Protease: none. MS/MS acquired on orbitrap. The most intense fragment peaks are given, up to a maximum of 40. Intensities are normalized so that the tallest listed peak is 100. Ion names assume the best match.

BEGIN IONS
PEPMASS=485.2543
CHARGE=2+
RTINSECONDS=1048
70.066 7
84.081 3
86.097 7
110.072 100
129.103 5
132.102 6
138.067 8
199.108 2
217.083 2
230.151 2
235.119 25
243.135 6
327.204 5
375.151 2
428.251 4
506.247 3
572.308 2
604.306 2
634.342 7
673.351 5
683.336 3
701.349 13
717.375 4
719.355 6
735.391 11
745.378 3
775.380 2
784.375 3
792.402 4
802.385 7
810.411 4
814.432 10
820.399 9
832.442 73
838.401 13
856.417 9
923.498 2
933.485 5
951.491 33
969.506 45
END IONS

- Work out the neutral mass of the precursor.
  It is 968.494 Da, since (m/z − 1.00728) × 2 gives that value.

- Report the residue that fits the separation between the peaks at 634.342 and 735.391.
  The residue matching the gap of 101.049 is threonine (T), residue mass 101.048.

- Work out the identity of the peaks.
  132.10 y1, 506.25 y5, 634.34 y6, 735.39 y7, 832.44 y8, 235.12 b2, 838.40 b8, 243.14 y2-H2O, 717.38 y7-H2O, 814.43 y8-H2O, 820.40 b8-H2O, 810.41 a8, 969.51 p, 199.11 int(PT), 217.08 int(SE), 230.15 int(TK), 327.20 int(PTK), 375.15 int(TGSE), 428.25 int(PTKT), 572.31 int(PTKTGS), 70.07 immonium P, 84.08 immonium K-NH3, 86.10 immonium L/I, 110.07 immonium H

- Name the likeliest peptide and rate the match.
  HPTKTGSEL, 99%

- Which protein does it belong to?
  Zinc finger TRAF-type-containing protein 1 (ZFTRAF1, P0DTL6), residues 233 to 241.